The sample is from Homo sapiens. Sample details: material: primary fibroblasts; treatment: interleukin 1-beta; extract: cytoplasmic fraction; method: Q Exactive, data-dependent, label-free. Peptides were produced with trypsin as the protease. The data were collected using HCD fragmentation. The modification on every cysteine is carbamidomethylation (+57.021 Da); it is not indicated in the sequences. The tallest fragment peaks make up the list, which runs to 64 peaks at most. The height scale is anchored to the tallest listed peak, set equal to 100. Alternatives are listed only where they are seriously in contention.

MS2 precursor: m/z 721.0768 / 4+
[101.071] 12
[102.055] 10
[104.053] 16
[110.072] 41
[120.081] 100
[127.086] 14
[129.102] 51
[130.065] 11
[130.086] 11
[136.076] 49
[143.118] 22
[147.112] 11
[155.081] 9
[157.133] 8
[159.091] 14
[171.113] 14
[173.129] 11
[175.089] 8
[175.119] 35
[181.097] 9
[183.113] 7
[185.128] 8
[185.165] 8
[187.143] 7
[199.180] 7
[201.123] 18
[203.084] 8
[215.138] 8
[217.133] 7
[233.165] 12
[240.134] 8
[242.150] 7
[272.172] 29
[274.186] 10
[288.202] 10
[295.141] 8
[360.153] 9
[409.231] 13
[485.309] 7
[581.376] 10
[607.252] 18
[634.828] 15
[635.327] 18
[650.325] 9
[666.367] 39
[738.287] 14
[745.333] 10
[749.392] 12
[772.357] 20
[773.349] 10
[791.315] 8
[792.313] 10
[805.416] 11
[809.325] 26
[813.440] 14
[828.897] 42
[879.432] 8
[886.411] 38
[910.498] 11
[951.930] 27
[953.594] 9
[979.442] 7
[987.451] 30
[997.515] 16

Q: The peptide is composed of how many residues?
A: It has 25 residues.

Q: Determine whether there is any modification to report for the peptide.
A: The answer is yes: oxidation on M1.

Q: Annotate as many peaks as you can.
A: 175.119 = y1 +R; 272.172 = y2 +P; 409.231 = y3 +H; 666.367 = y6 +GSI; 813.440 = y7 +F; 910.498 = y8 +P; 997.515 = y9 +S; 634.828 = y11^2 +RD; 772.357 = y13^2 +CD; 828.897 = y14^2 +L; 886.411 = y15^2 +D; 951.930 = y16^2 +M; 987.451 = y17^2 +A; 607.252 = b5; 738.287 = b6 +M; 809.325 = b7 +A; 979.442 = b9 +VA; 181.097 = b2-CH4SO; 295.141 = b3-CH4SO; 745.333 = b7-CH4SO; 791.315 = b7-H2O; 792.313 = b7-NH3; 143.118 = AV-CO internal; 171.113 = AV internal; 173.129 = SI-CO internal; 175.089 = MA-CO internal; 183.113 = SI-H2O internal; 201.123 = SI internal; 203.084 = MA internal; 242.150 = AVA internal; 104.053 = imm(M); 110.072 = imm(H); 120.081 = imm(F); 635.327 = y11^2 iso1

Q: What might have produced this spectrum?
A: {"M(+15.99)PNTFMAVAMDLCDRDSPFGSIHPR": "fairly confident, 95%"}